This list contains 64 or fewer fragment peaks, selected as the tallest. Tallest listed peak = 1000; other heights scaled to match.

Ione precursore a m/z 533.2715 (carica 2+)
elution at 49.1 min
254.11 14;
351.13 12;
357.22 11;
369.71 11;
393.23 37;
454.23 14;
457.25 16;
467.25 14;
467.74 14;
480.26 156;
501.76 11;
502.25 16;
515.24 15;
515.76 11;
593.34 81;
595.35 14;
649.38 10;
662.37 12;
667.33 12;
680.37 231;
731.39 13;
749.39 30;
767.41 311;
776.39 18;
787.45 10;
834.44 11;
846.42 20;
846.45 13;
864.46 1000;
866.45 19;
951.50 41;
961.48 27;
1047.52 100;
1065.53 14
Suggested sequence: NSPSSISFAR
How sure: almost certain, 99%
Modified residues: none | Molecular formula: C45H72N14O16 | Theoretical neutral mass: 1064.5251 Da | Intensity explained: 84% | Bonds covered: 7 of 9 | Order not fixed by the main ion series: F8-R10
Peak assignments:
254.11 14 [unassigned];
351.13 12 [unassigned];
357.22 11 [unassigned];
369.71 11 [unassigned];
393.23 37 [y3];
454.23 14 [unassigned];
457.25 16 [unassigned];
467.25 14 [y9-H2O++];
467.74 14 [y9-NH3++];
480.26 156 [y4];
501.76 11 [unassigned];
502.25 16 [unassigned];
515.24 15 [unassigned];
515.76 11 [unassigned];
593.34 81 [y5];
595.35 14 [unassigned];
649.38 10 [unassigned];
662.37 12 [y6-H2O];
667.33 12 [unassigned];
680.37 231 [y6];
731.39 13 [unassigned];
749.39 30 [y7-H2O];
767.41 311 [y7];
776.39 18 [unassigned];
787.45 10 [unassigned];
834.44 11 [unassigned];
846.42 20 [unassigned];
846.45 13 [y8-H2O];
864.46 1000 [y8];
866.45 19 [unassigned];
951.50 41 [y9];
961.48 27 [unassigned];
1047.52 100 [unassigned];
1065.53 14 [precursor]

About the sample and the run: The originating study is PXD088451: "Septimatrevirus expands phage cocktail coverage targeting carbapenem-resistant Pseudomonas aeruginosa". Digestion protease: trypsin. The instrument used was timsTOF HT.